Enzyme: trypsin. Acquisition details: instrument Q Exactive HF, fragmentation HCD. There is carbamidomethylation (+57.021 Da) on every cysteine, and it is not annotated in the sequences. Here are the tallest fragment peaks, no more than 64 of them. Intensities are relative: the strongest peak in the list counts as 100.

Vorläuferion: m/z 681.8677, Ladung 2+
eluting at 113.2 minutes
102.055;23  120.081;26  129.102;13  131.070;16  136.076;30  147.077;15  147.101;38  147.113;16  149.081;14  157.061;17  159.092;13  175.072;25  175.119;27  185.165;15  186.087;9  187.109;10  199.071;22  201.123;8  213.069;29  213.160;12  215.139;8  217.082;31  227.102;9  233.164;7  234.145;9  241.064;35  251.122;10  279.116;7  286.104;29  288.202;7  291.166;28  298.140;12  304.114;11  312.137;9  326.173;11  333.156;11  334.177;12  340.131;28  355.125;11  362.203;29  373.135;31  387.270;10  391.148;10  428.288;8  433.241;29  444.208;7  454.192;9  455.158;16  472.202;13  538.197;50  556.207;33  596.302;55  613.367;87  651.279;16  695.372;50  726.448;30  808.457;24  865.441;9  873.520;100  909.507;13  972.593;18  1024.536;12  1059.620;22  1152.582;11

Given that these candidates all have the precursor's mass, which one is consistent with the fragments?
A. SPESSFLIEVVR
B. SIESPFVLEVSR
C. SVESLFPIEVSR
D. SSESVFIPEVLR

D
The number of matched b and y ions is 1 for A, 2 for B, 2 for C and 11 for D.

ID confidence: very high
Marked peaks: imm(E) (102.06) | imm(F) (120.08) | a2 (147.08) | b2-H2O (157.06) | b2 (175.07) | y1 (175.12) | b3-H2O (286.10) | y2 (288.20) | b3 (304.11) | int. PEV (326.17) | int. SVF (334.18) | b4-H2O (373.14) | y3 (387.27) | b4 (391.15) | b5-H2O (472.20) | y5 (613.37) | y6 (726.45) | y7 (873.52) | y8 (972.59) | y9 (1059.62)